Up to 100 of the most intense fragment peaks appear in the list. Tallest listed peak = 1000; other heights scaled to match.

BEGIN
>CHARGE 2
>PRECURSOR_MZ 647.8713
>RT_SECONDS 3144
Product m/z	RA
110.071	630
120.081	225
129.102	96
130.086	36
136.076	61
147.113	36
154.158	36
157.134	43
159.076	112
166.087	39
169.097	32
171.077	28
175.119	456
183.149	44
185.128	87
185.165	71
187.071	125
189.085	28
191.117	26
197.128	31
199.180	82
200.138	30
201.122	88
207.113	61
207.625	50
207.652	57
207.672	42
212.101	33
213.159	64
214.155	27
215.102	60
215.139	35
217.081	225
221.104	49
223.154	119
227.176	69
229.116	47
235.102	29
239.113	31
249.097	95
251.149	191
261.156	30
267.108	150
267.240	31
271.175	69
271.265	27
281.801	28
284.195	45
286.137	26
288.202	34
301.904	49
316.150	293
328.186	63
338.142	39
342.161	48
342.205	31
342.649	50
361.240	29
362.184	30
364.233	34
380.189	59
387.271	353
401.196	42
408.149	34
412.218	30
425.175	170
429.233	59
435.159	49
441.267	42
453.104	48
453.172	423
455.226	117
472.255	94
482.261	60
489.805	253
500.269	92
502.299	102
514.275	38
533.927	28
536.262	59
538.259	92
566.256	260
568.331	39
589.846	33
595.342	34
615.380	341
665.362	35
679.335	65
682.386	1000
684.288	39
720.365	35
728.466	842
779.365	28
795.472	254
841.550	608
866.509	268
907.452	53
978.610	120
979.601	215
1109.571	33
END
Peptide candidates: {"TDVLALPLPAER": 0.99}
PTMs: none | Bond coverage: 7 of 11 | Neutral mass: 1293.728 Da | Residues the ladder does not order: T1-D2, P7-L8, P9-E11
Assigned peaks: 175.119 -> y1, 189.085 -> a2, 217.081 -> b2, 284.195 -> internal VLA, 316.150 -> b3, 328.186 -> internal DVL, 429.233 -> b4, 455.226 -> y4-NH3, 472.255 -> y4, 482.261 -> b5-H2O, 500.269 -> b5, 595.342 -> b6-H2O, 665.362 -> y6-NH3, 682.386 -> y6, 795.472 -> y7, 866.509 -> y8, 979.601 -> y9

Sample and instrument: Proteins were proteolysed with trypsin. Run on Q Exactive, fragmented with HCD.